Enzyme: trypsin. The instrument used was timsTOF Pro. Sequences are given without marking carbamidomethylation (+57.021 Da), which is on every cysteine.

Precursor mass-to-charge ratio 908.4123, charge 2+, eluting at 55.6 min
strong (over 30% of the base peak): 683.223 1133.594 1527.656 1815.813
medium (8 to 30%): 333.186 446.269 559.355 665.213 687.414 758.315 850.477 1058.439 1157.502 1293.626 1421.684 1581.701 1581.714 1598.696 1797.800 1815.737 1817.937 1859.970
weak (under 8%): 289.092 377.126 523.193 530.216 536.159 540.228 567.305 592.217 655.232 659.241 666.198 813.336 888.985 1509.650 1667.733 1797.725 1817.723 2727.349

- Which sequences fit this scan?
  FSCQCPEGYQLLGTR
Probability correct: 0.99

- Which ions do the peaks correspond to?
  333.186 -> y3, 446.269 -> y4, 559.355 -> y5, 687.414 -> y6, 850.477 -> y7, 1133.594 -> y10, 567.305 -> y10(2+), 1293.626 -> y11, 1421.684 -> y12, 1581.714 -> y13, 523.193 -> b4, 683.223 -> b5, 377.126 -> b3-18, 665.213 -> b5-18, 666.198 -> b5-17, 655.232 -> a5, 1815.813 -> parent, 536.159 -> int. SCQC
Probable co-eluting peptide: GCAPGSEVGSTFCAQCK [z=2] - 659.241 -> b7, 758.315 -> b8, 813.336 -> y6, 1058.439 -> y9, 1157.502 -> y10, 1527.656 -> y14, 1598.696 -> y15